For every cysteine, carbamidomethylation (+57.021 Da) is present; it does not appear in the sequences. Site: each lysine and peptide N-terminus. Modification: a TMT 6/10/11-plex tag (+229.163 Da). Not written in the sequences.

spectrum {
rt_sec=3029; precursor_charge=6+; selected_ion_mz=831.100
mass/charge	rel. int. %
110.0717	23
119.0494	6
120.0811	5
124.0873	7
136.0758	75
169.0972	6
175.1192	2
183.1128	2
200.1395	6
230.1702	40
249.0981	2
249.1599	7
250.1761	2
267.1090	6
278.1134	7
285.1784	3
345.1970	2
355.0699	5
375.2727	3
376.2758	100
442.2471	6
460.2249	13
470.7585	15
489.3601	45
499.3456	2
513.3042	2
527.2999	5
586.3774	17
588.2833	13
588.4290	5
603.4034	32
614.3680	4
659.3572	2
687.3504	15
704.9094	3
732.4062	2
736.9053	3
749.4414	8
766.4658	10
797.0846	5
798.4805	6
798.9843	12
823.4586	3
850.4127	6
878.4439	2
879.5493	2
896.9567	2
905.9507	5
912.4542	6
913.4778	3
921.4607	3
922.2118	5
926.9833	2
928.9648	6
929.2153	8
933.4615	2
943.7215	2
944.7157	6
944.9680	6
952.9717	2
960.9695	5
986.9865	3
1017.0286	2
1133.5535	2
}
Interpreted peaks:
mz,ion
376.28,y1
489.36,y2
603.40,y3
766.47,y4
879.55,y5
345.20,b1
460.22,b2
588.28,b3
687.35,b4
850.41,b5
586.38,y3-NH3
749.44,y4-NH3
659.36,a4
169.10,internal PA
249.10,internal HE-H2O
267.11,internal HE
278.11,internal YN
110.07,imm(H)
136.08,imm(Y)
230.17,whole tag
Likeliest peptide: DDQVYPM[Oxidation]NPPKYDKIEDMAMMTHLHEPAVLYNLK selected as M+2
Assignment confidence: speculative, 35%
Other candidates: DDQVYPMNPPKYDKIEDM[Oxidation]AMMTHLHEPAVLYNLK selected as M+2 [speculative, 10%]; DDQVYPMNPPKYDKIEDMAM[Oxidation]MTHLHEPAVLYNLK selected as M+2 [speculative, 10%]; DDQVYPMNPPKYDKIEDMAMM[Oxidation]THLHEPAVLYNLK selected as M+2 [speculative, 10%]; anything else [speculative, 35%]
The site of the modification is ambiguous.

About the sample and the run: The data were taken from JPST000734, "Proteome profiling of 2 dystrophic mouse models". The origin of the sample is Mus musculus. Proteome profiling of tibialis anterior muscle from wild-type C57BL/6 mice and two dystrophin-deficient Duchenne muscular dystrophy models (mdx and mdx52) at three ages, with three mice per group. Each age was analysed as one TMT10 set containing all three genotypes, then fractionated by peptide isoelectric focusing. Sample conditions: strain: C57BL/6 background; material: tibialis anterior muscle; health: mixed: healthy and Duchenne muscular dystrophy models; multiplexed genotypes: wild type, mdx, mdx52 (3 mice each); fraction: IEF fraction 71. Proteins were digested with trypsin. The instrument was Q Exactive, and the fragmentation method was HCD.